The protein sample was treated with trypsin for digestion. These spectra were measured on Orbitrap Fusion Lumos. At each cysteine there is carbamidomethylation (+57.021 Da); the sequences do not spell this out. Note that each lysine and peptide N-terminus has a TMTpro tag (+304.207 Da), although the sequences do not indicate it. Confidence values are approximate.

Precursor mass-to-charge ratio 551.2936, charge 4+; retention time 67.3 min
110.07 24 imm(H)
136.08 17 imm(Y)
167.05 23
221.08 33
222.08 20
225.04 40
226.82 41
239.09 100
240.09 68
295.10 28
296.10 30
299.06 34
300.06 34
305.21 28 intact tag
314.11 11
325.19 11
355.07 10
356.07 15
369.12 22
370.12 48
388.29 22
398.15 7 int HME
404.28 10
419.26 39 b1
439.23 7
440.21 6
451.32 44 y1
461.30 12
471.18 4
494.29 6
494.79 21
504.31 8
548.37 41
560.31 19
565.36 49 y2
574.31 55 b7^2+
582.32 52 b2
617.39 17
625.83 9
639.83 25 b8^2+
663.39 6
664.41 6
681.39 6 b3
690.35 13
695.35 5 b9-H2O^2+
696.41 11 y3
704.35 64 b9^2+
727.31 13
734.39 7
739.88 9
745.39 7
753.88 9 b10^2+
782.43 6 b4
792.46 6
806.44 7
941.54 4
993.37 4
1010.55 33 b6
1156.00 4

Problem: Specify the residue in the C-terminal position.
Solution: K = lysine.

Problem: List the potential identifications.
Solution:
#1 NYVTLDHMEVMNK, near certain